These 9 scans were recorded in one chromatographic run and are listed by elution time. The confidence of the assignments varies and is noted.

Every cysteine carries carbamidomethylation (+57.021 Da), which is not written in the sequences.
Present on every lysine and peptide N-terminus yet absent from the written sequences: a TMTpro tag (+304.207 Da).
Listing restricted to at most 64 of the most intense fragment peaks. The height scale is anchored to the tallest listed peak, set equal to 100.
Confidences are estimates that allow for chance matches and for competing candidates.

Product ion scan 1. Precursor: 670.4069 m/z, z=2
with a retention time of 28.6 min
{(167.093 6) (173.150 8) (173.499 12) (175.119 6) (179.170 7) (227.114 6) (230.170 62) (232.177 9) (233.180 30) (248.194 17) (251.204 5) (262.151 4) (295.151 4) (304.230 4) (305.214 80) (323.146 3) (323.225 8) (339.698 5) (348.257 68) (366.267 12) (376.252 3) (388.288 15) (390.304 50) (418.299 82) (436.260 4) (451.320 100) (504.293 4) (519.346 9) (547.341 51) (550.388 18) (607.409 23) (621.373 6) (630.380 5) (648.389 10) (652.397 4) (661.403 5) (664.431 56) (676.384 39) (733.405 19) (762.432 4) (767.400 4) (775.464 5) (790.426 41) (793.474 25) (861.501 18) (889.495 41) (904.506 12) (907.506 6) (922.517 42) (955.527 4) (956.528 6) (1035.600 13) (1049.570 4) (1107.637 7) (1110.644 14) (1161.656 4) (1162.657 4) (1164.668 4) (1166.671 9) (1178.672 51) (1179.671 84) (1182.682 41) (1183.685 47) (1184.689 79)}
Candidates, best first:
#1 IEDAGVK (very weak, 25%)
#2 LEDAGVK (very weak, 25%)
Matched peaks, taking the likeliest candidate:
| m/z | ion |
|---|---|
| 451.320 | y1 |
| 550.388 | y2 |
| 607.409 | y3 |
| 793.474 | y5 |
| 922.517 | y6 |
| 418.299 | b1 |
| 547.341 | b2 |
| 733.405 | b4 |
| 790.426 | b5 |
| 889.495 | b6 |
| 775.464 | y5-H2O |
| 904.506 | y6-H2O |
| 390.304 | a1 |
| 519.346 | a2 |
| 762.432 | a5 |
| 861.501 | a6 |
| 661.403 | precursor-H2O++ |
| 305.214 | intact tag |

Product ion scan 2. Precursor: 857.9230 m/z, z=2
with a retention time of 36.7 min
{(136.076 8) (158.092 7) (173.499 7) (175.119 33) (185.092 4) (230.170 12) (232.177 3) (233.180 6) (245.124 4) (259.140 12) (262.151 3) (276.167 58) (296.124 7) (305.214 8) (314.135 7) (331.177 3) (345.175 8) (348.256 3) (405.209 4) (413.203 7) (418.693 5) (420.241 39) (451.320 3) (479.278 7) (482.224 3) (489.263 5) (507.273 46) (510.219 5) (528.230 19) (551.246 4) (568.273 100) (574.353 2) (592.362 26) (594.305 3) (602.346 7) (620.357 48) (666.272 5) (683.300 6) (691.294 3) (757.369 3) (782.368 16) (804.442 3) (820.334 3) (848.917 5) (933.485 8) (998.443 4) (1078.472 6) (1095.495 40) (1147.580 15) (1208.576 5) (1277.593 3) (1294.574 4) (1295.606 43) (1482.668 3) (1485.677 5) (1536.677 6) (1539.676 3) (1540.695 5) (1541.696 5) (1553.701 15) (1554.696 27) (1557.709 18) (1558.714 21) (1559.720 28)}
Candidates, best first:
#1 DSIPSEVDYETR (very strong, 99%)
Matched peaks:
| m/z | ion |
|---|---|
| 175.119 | y1 |
| 276.167 | y2 |
| 405.209 | y3 |
| 568.273 | y4 |
| 683.300 | y5 |
| 782.368 | y6 |
| 998.443 | y8 |
| 1095.495 | y9 |
| 1208.576 | y10 |
| 1295.606 | y11 |
| 420.241 | b1 |
| 507.273 | b2 |
| 620.357 | b3 |
| 804.442 | b5 |
| 933.485 | b6 |
| 1147.580 | b8 |
| 158.092 | y1-NH3 |
| 259.140 | y2-NH3 |
| 551.246 | y4-NH3 |
| 666.272 | y5-NH3 |
| 1078.472 | y9-NH3 |
| 1277.593 | y11-H2O |
| 489.263 | b2-H2O |
| 602.346 | b3-H2O |
| 479.278 | a2 |
| 592.362 | a3 |
| 848.917 | precursor-H2O++ |
| 185.092 | int. PS |
| 296.124 | int. PSE-H2O |
| 314.135 | int. PSE |
| 413.203 | int. PSEV |
| 528.230 | int. PSEVD |
| 691.294 | int. PSEVDY |
| 136.076 | imm. Y |
| 305.214 | intact tag |

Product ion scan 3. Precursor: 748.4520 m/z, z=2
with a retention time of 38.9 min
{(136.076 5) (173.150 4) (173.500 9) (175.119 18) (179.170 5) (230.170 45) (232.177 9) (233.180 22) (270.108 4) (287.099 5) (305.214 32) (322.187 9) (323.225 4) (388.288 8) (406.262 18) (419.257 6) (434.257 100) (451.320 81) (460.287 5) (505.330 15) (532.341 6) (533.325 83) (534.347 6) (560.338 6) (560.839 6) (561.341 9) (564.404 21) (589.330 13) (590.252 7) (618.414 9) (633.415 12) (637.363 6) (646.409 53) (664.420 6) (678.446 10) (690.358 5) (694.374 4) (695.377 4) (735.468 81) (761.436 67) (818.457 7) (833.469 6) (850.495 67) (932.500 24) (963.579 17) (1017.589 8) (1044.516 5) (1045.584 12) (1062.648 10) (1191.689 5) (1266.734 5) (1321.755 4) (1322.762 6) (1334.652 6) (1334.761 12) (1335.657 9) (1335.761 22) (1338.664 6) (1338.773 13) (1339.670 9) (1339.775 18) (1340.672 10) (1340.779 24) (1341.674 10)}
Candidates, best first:
#1 DIVEGNLK (weak, 60%)
Matched peaks:
| m/z | ion |
|---|---|
| 451.320 | y1 |
| 564.404 | y2 |
| 678.446 | y3 |
| 735.468 | y4 |
| 963.579 | y6 |
| 533.325 | b2 |
| 761.436 | b4 |
| 818.457 | b5 |
| 932.500 | b6 |
| 1045.584 | b7 |
| 505.330 | a2 |
| 1017.589 | a7 |
| 305.214 | intact tag |

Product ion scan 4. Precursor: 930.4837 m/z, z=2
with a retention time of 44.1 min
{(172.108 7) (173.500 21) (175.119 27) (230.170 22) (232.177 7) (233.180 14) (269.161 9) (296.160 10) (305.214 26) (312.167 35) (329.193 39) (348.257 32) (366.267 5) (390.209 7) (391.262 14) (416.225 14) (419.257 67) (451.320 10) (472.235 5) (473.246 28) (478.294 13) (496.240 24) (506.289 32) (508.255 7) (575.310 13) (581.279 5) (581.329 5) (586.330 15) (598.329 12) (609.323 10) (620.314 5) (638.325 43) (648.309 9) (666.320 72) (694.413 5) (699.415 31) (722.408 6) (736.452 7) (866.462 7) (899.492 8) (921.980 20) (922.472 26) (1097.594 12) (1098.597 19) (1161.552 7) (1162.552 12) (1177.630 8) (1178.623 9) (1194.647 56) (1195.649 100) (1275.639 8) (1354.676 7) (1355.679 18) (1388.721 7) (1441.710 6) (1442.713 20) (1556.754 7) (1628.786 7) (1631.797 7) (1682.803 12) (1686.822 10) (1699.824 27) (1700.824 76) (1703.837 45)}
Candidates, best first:
#1 NSCPPTAELLGSPGR (very strong, 99%)
Matched peaks:
| m/z | ion |
|---|---|
| 175.119 | y1 |
| 329.193 | y3 |
| 416.225 | y4 |
| 473.246 | y5 |
| 586.330 | y6 |
| 699.415 | y7 |
| 899.492 | y9 |
| 1097.594 | y11 |
| 1194.647 | y12 |
| 1354.676 | y13 |
| 1441.710 | y14 |
| 419.257 | b1 |
| 506.289 | b2 |
| 666.320 | b3 |
| 1161.552 | b8 |
| 312.167 | y3-NH3 |
| 1177.630 | y12-NH3 |
| 648.309 | b3-H2O |
| 391.262 | a1 |
| 478.294 | a2 |
| 638.325 | a3 |
| 296.160 | int. PPT |
| 496.240 | int. PPTAE |
| 609.323 | int. PPTAEL |
| 305.214 | intact tag |
| 1178.623 | y12-NH3 iso1 |

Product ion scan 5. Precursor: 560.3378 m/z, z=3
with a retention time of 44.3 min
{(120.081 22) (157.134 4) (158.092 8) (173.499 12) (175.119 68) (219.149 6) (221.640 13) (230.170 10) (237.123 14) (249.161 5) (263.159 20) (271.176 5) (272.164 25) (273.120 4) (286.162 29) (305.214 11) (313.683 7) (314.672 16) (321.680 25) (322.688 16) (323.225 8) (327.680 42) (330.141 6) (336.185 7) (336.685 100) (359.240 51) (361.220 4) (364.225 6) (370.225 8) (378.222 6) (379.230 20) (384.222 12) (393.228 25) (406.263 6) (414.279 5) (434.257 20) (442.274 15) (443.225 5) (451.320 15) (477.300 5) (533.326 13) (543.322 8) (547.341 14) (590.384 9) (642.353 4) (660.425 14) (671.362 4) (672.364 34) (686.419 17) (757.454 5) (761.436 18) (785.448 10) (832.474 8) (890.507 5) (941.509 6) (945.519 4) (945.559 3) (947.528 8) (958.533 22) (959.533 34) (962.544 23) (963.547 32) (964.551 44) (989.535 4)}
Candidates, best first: not identified

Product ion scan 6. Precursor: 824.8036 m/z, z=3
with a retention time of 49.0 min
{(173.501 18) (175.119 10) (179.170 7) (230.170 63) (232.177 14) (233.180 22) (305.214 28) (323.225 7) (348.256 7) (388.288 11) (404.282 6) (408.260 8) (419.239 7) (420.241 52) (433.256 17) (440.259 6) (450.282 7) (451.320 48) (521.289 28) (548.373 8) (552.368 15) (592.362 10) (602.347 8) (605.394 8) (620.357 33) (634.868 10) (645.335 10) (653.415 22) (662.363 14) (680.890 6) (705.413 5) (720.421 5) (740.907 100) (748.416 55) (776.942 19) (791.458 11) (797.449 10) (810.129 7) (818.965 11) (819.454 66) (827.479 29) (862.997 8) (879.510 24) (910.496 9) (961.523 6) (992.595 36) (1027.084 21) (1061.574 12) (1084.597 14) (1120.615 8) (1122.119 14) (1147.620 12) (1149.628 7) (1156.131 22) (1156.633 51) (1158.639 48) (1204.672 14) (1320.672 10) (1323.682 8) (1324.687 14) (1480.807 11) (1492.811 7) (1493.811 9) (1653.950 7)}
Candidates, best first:
#1 DTVQAPPVRPDLPETTK (very strong, 99%)
Matched peaks:
| m/z | ion |
|---|---|
| 451.320 | y1 |
| 552.368 | y2 |
| 653.415 | y3 |
| 879.510 | y5 |
| 440.259 | y5++ |
| 992.595 | y6 |
| 1204.672 | y8 |
| 680.890 | y9++ |
| 1653.950 | y12 |
| 827.479 | y12++ |
| 862.997 | y13++ |
| 1027.084 | y16++ |
| 420.241 | b1 |
| 521.289 | b2 |
| 620.357 | b3 |
| 748.416 | b4 |
| 819.454 | b5 |
| 634.868 | b9++ |
| 1480.807 | b11 |
| 740.907 | b11++ |
| 797.449 | b12++ |
| 910.496 | b14++ |
| 818.965 | y12-NH3++ |
| 602.347 | b3-H2O |
| 592.362 | a3 |
| 720.421 | a4 |
| 791.458 | a5 |
| 450.282 | int. PPVR |
| 662.363 | int. PPVRPD |
| 305.214 | intact tag |

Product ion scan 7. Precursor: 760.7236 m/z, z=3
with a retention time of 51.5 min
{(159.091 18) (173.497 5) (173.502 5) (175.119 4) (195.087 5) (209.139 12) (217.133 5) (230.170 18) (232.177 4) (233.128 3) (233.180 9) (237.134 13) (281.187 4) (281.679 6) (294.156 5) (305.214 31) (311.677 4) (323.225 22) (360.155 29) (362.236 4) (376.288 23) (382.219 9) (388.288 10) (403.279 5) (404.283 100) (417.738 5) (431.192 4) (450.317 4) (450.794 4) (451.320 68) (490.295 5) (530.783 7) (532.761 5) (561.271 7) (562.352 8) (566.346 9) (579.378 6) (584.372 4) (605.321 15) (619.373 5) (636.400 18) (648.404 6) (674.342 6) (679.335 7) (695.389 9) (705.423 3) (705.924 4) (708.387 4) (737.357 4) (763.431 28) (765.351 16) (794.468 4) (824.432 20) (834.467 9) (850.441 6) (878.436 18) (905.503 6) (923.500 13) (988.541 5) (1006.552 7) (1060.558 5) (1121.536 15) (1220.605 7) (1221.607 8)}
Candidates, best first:
#1 GQDCIWGVHVEEDK (very strong, 99%)
Matched peaks:
| m/z | ion |
|---|---|
| 451.320 | y1 |
| 566.346 | y2 |
| 695.389 | y3 |
| 824.432 | y4 |
| 923.500 | y5 |
| 1060.558 | y6 |
| 530.783 | y6++ |
| 362.236 | b1 |
| 490.295 | b2 |
| 605.321 | b3 |
| 765.351 | b4 |
| 878.436 | b5 |
| 1121.536 | b7 |
| 1220.605 | b8 |
| 679.335 | b9++ |
| 737.357 | a4 |
| 850.441 | a5 |
| 294.156 | int. GVH |
| 159.091 | imm. W |
| 305.214 | intact tag |
| 1221.607 | b8 iso1 |

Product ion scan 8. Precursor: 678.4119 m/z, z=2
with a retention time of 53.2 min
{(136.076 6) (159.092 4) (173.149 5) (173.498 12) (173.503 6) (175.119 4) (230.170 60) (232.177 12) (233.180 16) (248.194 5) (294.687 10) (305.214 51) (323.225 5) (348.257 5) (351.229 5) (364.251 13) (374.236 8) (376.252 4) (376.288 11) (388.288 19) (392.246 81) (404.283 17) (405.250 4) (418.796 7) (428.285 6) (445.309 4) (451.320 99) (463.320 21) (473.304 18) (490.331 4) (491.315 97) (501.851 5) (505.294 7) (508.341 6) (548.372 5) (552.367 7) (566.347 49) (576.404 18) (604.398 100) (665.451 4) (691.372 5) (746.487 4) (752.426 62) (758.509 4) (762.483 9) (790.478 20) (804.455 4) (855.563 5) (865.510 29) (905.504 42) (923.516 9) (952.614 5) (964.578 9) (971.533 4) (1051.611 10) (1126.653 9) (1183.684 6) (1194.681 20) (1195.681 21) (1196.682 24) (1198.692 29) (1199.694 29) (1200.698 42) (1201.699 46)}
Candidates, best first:
#1 SVLM(ox)GPK (weak, 45%)
Matched peaks:
| m/z | ion |
|---|---|
| 451.320 | y1 |
| 548.372 | y2 |
| 752.426 | y4 |
| 865.510 | y5 |
| 964.578 | y6 |
| 392.246 | b1 |
| 491.315 | b2 |
| 604.398 | b3 |
| 905.504 | b6 |
| 473.304 | b2-H2O |
| 364.251 | a1 |
| 463.320 | a2 |
| 576.404 | a3 |
| 305.214 | intact tag |

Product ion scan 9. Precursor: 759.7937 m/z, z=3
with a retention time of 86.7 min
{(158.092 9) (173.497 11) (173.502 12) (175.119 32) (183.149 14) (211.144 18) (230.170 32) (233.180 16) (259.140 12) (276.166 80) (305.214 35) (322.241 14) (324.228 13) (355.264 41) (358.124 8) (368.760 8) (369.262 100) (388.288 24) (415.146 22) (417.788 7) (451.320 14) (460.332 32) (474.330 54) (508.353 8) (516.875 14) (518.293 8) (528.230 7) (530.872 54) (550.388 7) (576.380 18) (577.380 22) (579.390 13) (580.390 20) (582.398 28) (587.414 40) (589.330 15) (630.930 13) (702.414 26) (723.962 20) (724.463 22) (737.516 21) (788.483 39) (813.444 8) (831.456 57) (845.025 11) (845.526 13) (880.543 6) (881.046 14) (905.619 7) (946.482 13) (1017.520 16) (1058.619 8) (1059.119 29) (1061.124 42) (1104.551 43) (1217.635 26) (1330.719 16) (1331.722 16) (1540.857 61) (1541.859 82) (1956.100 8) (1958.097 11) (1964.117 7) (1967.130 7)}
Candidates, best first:
#1 KPLLLSADELALETR (strong, 90%)
Matched peaks:
| m/z | ion |
|---|---|
| 175.119 | y1 |
| 276.166 | y2 |
| 518.293 | y4 |
| 589.330 | y5 |
| 702.414 | y6 |
| 831.456 | y7 |
| 946.482 | y8 |
| 1017.520 | y9 |
| 1104.551 | y10 |
| 1217.635 | y11 |
| 1330.719 | y12 |
| 1540.857 | y14 |
| 737.516 | b1 |
| 369.262 | b1++ |
| 417.788 | b2++ |
| 474.330 | b3++ |
| 530.872 | b4++ |
| 587.414 | b5++ |
| 630.930 | b6++ |
| 723.962 | b8++ |
| 788.483 | b9++ |
| 845.025 | b10++ |
| 880.543 | b11++ |
| 158.092 | y1-NH3 |
| 259.140 | y2-NH3 |
| 813.444 | y7-H2O |
| 183.149 | int. PL-CO |
| 211.144 | int. PL |
| 324.228 | int. PLL |
| 305.214 | intact tag |
| 724.463 | b8++ iso1 |
| 845.526 | b10++ iso1 |
| 1331.722 | y12 iso1 |
| 1541.859 | y14 iso1 |

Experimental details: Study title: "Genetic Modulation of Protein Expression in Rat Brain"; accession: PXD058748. The specimen is from Rattus norvegicus. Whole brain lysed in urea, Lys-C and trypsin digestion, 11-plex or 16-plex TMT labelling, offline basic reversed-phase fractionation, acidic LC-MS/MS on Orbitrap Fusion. Conditions of this sample: material: whole brain. The proteins were cleaved with trypsin. The peptide ions were fragmented by HCD; the mass spectrometer was Orbitrap Fusion.